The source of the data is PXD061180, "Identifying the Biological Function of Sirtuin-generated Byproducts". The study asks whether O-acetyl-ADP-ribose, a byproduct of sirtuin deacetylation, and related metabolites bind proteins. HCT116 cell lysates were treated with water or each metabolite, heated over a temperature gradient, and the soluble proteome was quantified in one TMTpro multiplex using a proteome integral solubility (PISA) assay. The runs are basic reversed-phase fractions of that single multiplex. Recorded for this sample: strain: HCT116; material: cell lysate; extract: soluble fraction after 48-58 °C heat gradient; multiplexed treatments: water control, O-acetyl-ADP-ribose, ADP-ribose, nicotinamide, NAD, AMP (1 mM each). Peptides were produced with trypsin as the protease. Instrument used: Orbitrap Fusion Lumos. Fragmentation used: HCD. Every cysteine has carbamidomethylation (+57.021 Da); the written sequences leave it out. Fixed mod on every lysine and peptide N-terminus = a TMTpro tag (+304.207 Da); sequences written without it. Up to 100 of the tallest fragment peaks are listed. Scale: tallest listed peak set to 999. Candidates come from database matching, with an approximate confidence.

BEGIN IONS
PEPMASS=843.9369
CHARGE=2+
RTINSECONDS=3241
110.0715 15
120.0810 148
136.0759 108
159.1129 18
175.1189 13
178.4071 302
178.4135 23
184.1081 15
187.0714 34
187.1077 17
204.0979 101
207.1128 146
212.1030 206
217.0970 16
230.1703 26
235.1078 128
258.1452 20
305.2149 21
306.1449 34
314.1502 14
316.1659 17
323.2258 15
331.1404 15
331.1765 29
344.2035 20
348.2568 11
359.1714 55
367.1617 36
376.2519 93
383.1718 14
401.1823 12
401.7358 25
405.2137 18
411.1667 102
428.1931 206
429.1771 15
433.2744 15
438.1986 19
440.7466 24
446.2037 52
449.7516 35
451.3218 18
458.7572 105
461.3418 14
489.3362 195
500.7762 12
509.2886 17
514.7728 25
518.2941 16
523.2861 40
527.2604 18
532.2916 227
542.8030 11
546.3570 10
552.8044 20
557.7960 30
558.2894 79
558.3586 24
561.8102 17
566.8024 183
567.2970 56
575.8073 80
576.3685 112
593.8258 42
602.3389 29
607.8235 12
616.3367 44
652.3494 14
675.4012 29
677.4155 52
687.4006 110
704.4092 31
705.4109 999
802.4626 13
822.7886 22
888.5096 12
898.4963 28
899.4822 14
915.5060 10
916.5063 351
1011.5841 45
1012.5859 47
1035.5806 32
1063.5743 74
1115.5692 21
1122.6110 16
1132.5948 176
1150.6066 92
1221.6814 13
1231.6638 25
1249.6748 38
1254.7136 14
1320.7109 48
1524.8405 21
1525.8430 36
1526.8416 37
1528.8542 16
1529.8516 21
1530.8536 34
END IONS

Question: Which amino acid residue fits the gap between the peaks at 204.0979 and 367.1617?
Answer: Subtraction gives 163.0638, which matches the residue mass of tyrosine (Y) (163.0633).

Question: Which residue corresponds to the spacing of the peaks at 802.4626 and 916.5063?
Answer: The residue mass of asparagine (N) is 114.0429, which matches the gap of 114.0437.

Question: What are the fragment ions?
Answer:
y2 +AN: 204.10
y3 +Y: 367.16
y4 +A: 438.20
b1 +A: 376.25
b2 +I: 489.34
b3 +S: 576.37
b4 +E: 705.41
b5 +P: 802.46
b6 +N: 916.51
b7 +F: 1063.57
b8 +S: 1150.61
b9 +V: 1249.67
b10 +A: 1320.71
y2-17: 187.07
b3-18: 558.36
b4-18: 687.40
b6-18: 898.50
b6-17: 899.48
b8-18: 1132.59
b9-18: 1231.66
a1: 348.26
a2: 461.34
a4: 677.42
a6: 888.51
a7: 1035.58
a8: 1122.61
a9: 1221.68
int(SV-28): 159.11
int(PN-28): 184.11
int(SV): 187.11
int(FS-28): 207.11
int(PN): 212.10
int(FS-18): 217.10
int(FS): 235.11
int(SVA): 258.15
int(AYA): 306.14
int(PNF): 359.17
int(FSVA): 405.21
int(PNFS): 446.20
immonium F: 120.08
immonium Y: 136.08
intact tag: 305.21

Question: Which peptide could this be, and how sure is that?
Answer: AISEPNFSVAYAN
Estimated probability: 0.99

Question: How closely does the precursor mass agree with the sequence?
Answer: Calc. m/z 843.9365, error +0.4 ppm.

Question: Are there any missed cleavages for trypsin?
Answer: Missed sites: 0.